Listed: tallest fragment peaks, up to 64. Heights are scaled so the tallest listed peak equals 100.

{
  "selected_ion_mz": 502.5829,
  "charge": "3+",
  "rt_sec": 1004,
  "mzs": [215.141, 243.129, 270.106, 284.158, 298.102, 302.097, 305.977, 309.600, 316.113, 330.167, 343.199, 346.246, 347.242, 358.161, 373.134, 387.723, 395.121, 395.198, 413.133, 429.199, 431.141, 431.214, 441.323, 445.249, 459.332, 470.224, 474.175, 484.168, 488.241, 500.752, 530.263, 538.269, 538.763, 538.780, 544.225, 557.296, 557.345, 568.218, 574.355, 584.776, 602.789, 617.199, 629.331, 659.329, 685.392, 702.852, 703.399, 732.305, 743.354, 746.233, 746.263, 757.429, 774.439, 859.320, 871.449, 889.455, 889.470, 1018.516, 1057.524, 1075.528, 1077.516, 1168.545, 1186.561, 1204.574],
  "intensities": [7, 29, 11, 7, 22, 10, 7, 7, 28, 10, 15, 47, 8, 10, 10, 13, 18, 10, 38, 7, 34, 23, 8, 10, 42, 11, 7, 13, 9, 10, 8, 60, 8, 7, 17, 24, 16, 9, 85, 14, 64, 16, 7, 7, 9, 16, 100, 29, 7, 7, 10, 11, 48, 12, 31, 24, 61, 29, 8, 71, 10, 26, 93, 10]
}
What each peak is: 346.246 y3 +KAK, 459.332 y4 +I, 574.355 y5 +D, 703.399 y6 +E, 774.439 y7 +A, 387.723 y7++, 889.470 y8 +D, 1018.516 y9 +E, 1075.528 y10 +G, 538.269 y10++, 1204.574 y11 +E, 602.789 y11++, 659.329 y12++ +L, 702.852 y13++ +S, 431.214 b4, 488.241 b5 +G, 732.305 b7 +ED, 441.323 y4-H2O, 685.392 y6-H2O, 343.199 y6-H2O++, 871.449 y8-H2O, 500.752 y9-H2O++, 1057.524 y10-H2O, 1186.561 y11-H2O, 284.158 b3-H2O, 470.224 b5-H2O, 298.102 EGE-H2O internal, 302.097 GED internal, 316.113 EGE internal, 330.167 SLE internal, 358.161 EDI internal, 373.134 GEDA internal, 429.199 LEGE internal, 431.141 EGED internal
Leading candidate: TSLEGEDAEDIKAK (almost certain, 99%)
PTMs: none
Share of listed intensity explained: 72%
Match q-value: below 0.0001
Protein match: Chaperone protein DnaK (dnaK, Q57AD7)
Observed mass: 1504.727 Da
Residues the ladder does not order: K12-K14

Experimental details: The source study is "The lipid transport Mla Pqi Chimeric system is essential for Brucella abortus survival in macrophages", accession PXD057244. Biological source: Brucella abortus. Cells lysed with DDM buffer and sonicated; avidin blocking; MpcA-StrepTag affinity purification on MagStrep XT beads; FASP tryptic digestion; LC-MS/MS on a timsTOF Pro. Conditions of this sample: material: cell lysate; extract: Strep-tag affinity pull-down of MpcA (MagStrep XT beads). The protein sample was treated with trypsin for digestion. Data acquired on timsTOF Pro.